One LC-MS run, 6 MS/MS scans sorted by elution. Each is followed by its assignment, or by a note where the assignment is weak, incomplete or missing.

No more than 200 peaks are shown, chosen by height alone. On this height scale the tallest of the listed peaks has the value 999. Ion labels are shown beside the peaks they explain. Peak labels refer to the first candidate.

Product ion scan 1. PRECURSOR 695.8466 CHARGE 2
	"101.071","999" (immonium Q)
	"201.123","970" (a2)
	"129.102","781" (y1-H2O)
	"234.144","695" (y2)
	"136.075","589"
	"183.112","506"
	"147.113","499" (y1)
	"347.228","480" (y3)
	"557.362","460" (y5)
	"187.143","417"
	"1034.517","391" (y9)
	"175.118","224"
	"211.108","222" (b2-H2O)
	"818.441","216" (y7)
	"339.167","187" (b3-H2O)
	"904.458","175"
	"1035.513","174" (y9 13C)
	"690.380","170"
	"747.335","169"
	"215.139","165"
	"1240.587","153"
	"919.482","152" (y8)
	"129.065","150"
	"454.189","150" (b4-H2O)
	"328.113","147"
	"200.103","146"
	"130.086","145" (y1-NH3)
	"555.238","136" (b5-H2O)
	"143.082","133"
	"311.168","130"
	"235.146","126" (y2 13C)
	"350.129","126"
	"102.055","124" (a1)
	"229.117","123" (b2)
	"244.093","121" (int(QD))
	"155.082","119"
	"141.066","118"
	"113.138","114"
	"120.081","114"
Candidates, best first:
#1 EVQDTC(pam)SPIISK (0.75)

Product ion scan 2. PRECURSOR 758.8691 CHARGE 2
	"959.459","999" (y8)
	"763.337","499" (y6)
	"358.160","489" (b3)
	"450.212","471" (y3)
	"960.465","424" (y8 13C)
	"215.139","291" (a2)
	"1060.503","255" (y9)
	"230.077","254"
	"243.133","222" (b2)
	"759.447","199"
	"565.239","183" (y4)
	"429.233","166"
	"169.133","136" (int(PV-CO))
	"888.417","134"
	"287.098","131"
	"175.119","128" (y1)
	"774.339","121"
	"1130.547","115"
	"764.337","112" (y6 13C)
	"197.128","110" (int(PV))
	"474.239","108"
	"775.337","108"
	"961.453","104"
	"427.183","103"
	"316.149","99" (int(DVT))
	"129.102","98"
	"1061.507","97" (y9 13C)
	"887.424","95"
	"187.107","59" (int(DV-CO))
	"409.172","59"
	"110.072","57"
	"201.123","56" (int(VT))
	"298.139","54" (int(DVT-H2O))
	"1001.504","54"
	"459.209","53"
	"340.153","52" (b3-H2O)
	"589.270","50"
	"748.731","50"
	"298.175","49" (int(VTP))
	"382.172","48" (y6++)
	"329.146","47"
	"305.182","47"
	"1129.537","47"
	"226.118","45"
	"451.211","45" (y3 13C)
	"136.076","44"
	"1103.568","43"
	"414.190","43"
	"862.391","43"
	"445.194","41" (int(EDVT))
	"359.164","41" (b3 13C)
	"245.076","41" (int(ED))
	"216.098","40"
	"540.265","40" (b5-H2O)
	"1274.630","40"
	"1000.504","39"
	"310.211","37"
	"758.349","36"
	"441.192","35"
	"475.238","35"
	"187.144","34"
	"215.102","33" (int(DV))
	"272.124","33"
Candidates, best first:
#1 IEDVTPVPTDC(pam)TR (0.75)

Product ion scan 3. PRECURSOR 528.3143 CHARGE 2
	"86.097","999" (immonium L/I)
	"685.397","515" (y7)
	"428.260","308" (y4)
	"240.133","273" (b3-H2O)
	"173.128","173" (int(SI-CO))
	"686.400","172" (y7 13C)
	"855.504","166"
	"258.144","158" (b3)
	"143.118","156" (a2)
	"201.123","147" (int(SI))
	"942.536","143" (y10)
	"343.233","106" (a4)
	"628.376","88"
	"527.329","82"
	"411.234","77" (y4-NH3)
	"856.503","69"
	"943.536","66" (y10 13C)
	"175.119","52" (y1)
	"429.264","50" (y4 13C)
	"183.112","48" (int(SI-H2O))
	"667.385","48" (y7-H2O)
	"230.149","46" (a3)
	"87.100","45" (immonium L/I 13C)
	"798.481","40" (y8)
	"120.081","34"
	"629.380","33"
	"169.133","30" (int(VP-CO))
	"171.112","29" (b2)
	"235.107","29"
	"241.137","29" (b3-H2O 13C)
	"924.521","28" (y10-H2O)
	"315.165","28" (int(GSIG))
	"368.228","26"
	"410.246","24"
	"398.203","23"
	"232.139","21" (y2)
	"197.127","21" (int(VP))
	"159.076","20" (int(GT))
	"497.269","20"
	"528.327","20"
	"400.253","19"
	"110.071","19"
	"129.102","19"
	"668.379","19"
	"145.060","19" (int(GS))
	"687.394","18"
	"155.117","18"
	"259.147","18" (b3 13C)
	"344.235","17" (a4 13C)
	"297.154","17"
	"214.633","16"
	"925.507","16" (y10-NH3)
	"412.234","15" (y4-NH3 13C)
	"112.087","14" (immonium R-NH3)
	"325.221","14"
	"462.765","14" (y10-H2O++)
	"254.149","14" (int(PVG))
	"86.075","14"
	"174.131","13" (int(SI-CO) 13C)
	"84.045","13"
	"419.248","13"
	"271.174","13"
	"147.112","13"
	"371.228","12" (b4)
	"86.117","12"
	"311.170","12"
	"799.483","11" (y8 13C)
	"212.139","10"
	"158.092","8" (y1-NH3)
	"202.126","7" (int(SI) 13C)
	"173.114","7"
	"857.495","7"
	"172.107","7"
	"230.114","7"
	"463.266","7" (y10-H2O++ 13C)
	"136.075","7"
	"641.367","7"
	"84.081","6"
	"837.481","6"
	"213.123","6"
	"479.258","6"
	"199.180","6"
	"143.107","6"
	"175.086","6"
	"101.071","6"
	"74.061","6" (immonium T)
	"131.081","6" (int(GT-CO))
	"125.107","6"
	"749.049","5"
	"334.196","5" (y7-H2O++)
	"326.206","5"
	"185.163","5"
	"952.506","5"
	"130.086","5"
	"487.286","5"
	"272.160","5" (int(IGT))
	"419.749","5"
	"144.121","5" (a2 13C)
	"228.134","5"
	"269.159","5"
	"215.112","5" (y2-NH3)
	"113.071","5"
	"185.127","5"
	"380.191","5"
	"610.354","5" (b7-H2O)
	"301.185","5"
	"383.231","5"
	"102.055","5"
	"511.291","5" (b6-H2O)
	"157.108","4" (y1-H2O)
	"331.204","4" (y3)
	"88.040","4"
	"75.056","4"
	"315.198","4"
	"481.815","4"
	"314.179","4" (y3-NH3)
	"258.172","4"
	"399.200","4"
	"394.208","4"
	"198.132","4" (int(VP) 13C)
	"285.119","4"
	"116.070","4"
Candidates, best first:
#1 IGSIGTVPVGR (0.75)

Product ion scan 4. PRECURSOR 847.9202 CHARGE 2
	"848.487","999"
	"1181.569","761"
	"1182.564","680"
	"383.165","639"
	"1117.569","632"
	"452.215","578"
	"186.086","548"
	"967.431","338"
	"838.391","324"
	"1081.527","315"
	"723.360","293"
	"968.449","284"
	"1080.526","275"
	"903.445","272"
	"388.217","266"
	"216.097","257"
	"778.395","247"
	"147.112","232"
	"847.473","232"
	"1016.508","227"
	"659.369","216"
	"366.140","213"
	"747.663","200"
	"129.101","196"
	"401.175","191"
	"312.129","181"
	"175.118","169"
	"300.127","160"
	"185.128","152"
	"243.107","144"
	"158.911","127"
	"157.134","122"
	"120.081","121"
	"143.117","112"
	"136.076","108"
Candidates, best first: unknown

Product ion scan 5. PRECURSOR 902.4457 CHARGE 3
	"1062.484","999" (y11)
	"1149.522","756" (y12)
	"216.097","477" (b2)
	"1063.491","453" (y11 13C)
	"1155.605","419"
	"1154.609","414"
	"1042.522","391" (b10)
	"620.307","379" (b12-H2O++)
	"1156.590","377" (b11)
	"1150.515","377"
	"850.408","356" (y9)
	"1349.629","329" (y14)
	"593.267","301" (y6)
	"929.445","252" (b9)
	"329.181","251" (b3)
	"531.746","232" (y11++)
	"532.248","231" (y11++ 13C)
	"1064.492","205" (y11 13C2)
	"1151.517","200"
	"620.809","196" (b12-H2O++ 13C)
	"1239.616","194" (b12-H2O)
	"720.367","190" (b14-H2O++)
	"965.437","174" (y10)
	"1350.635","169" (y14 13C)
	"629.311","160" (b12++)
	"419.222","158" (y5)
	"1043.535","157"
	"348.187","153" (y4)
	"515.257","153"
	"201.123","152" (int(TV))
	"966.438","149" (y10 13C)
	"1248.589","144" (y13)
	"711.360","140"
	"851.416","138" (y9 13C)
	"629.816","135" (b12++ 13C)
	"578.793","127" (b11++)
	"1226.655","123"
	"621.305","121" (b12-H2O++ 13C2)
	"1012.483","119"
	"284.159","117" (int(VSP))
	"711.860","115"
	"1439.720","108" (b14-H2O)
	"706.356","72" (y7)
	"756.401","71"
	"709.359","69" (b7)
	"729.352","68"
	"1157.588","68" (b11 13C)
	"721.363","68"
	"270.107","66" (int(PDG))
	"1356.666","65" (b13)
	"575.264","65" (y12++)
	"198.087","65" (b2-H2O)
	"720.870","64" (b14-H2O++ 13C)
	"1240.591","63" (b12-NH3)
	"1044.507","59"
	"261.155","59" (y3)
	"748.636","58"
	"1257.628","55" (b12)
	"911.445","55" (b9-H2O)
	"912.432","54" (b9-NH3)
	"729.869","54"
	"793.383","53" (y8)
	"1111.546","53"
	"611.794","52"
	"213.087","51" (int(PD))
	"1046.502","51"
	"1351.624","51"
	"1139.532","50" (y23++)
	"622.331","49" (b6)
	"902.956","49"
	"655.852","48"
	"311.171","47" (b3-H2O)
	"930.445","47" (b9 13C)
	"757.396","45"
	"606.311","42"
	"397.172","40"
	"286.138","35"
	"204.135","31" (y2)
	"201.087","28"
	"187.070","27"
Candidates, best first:
#1 TNLVGHSGYLNTVTVSPDGSLC(pam)ASGGK (0.90)

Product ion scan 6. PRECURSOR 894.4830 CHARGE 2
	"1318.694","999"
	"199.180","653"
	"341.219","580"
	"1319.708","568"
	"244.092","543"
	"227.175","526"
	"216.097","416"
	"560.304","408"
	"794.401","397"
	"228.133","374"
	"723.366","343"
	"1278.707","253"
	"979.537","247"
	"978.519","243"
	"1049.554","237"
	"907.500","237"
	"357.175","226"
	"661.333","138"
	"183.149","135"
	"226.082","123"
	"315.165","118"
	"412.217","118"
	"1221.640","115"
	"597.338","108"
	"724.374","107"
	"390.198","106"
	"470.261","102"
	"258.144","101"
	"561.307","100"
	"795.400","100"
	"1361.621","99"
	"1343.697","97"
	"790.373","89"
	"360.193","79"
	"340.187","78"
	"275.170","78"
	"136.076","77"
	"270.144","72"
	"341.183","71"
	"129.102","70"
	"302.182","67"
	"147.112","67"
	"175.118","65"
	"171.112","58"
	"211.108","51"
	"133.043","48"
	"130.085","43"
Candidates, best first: unidentified

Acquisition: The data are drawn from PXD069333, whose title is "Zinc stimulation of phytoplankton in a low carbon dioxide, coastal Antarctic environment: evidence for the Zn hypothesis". Shipboard incubation experiments with natural coastal Antarctic phytoplankton communities tested whether zinc, iron and vitamin B12 limit growth. Seawater was amended with iron, zinc, B12, combinations, or the iron chelator desferrioxamine B, and the biomass was analysed by metaproteomics to detect zinc and iron stress proteins. Experimental condition: organism: marine phytoplankton community (marine metagenome); material: seawater particulate biomass on GFF filter; setting: coastal Antarctic surface ocean, shipboard incubation; treatment: iron + zinc. The protease used was trypsin. Acquisition was done on Orbitrap Fusion.